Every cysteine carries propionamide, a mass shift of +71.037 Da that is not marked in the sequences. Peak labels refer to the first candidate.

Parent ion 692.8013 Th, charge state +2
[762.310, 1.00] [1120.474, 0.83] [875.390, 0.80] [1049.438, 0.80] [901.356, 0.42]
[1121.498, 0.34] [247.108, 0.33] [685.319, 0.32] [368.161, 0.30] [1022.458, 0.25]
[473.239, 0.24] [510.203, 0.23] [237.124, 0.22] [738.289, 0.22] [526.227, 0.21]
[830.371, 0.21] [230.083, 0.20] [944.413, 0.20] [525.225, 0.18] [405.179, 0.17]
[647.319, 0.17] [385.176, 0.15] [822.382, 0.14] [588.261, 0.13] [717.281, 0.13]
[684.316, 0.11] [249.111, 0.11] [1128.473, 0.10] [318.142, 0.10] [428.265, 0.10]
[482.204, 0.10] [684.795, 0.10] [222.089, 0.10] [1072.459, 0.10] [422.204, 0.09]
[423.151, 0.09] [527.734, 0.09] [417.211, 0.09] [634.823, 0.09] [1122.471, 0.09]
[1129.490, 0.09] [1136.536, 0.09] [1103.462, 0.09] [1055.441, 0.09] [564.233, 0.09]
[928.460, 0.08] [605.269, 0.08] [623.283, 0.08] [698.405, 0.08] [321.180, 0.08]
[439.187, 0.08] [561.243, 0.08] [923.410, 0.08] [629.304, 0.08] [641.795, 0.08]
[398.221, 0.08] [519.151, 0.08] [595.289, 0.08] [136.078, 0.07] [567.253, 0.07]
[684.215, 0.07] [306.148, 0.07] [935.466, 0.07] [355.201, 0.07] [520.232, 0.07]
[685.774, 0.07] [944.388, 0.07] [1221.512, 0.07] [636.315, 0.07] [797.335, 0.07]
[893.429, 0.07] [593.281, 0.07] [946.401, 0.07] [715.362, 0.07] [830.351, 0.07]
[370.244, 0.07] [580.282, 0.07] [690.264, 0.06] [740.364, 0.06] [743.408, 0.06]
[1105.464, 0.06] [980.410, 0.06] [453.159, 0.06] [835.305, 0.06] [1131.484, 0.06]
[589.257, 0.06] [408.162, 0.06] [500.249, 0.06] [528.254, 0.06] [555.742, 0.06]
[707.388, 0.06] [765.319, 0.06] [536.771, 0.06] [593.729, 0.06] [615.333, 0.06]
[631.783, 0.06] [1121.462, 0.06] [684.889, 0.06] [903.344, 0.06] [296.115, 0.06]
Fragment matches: 136.078 imm Y, 237.124 a2, 247.108 b2-H2O, 318.142 b3-H2O, 473.239 y4, 482.204 a4, 510.203 b4, 519.151 int CDDN, 525.225 y8(2+), 588.261 y5, 595.289 a5, 605.269 b5-H2O, 623.283 b5, 762.310 y6, 797.335 b6, 875.390 y7, 1049.438 y8, 1103.462 y9-NH3, 1120.474 y9, 1221.512 y10
Top candidate: YTACLCDDNPK
Estimated confidence: 99%
Calculated monoisotopic mass: 1383.5799 Da
Mass error: +5.9 ppm
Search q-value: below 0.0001
From protein: Prolactin-inducible protein (PIP, P12273)
Protein positions: 86-96
Measured neutral mass: 1383.588 Da
Residues whose order the peaks leave open: D8-K11

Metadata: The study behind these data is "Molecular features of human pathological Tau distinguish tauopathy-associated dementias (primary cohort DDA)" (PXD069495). The sample comes from Homo sapiens. Recorded for this sample: material: cerebral cortex; clinical group: chronic traumatic encephalopathy; extract: sarkosyl-insoluble fraction. Protein digestion was performed with trypsin. For these measurements the instrument was timsTOF Pro.